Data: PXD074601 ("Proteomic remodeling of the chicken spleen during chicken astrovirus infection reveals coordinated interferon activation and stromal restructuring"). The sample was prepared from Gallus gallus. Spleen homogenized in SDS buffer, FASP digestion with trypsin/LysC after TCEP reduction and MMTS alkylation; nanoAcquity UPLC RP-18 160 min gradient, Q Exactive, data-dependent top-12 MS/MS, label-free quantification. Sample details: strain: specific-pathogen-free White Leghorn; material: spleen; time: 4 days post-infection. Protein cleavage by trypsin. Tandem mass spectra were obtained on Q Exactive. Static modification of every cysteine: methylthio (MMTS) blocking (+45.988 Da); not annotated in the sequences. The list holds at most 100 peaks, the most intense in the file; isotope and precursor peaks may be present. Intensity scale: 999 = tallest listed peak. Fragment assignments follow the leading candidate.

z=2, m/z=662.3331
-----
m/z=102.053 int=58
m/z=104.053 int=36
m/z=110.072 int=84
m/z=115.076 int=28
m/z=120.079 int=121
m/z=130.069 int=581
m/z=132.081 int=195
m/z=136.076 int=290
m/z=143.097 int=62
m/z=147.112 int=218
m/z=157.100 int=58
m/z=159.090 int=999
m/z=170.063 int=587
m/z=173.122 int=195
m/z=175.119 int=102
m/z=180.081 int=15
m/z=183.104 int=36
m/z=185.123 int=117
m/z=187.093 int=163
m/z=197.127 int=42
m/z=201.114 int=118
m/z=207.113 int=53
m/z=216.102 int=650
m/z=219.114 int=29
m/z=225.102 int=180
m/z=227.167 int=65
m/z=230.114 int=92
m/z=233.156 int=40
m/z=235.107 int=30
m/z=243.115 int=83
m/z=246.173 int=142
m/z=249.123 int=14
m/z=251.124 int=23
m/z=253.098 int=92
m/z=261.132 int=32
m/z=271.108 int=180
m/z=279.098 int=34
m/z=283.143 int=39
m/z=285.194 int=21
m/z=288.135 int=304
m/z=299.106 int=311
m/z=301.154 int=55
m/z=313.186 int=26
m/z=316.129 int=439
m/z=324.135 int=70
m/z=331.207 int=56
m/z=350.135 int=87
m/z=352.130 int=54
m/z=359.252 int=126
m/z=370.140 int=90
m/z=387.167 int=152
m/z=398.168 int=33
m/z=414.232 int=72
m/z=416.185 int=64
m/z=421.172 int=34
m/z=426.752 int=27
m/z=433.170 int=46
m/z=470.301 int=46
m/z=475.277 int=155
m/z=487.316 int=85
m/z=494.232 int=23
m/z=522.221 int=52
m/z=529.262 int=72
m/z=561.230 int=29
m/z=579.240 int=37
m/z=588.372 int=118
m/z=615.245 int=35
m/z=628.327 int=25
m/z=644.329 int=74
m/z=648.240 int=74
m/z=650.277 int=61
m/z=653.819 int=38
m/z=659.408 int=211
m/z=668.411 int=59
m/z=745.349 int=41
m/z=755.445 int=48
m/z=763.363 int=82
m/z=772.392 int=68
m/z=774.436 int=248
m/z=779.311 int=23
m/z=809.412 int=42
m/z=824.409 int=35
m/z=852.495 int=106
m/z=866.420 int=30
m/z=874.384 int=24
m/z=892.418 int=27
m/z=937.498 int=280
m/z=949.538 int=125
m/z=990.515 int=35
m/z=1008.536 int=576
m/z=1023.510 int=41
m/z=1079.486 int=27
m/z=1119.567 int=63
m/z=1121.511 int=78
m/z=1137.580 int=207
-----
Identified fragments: 159.090 immonium W, 1008.536 y9, 316.129 b2, 288.135 a2, 136.076 immonium Y, 937.498 y8, 774.436 y7, 147.112 y1, 659.408 y6, 1137.580 y10, 387.167 b3, 588.372 y5, 350.135 internal AYD, 414.232 internal ATQL, 1119.567 y10-H2O, 102.053 immonium E, 470.301 y4-NH3, 653.819 p-NH3²⁺, 421.172 internal AYDA
Top candidate: WEAYDATQLVK (almost certain)
Formula: C61H90N14O19; Share of listed intensity explained: 39%; Bond coverage: 7 of 10; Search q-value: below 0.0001; Protein match: S-formylglutathione hydrolase (ESD, A0A8V0XAV4); Residues: 186-196; Measured neutral mass: 1322.652 Da